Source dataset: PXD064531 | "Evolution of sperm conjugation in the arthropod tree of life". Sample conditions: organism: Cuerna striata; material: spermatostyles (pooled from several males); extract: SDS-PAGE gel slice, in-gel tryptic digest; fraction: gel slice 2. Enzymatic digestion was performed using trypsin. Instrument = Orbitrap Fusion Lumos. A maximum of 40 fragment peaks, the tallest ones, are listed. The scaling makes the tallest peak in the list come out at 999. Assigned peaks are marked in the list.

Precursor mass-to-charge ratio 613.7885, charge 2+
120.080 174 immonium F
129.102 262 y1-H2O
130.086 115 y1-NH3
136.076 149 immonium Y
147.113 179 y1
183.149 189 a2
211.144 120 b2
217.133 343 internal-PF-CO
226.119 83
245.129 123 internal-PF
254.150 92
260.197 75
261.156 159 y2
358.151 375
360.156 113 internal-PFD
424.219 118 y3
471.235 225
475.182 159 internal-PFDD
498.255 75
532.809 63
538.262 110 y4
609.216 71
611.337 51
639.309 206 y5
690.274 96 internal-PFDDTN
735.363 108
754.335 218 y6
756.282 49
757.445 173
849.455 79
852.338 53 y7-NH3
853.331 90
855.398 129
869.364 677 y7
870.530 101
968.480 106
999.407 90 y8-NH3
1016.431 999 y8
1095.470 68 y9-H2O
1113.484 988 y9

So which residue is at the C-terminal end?
K, that is, lysine.

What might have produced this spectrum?
LPFDDTNYNK
Conf.: near certain

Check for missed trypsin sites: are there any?
None were missed.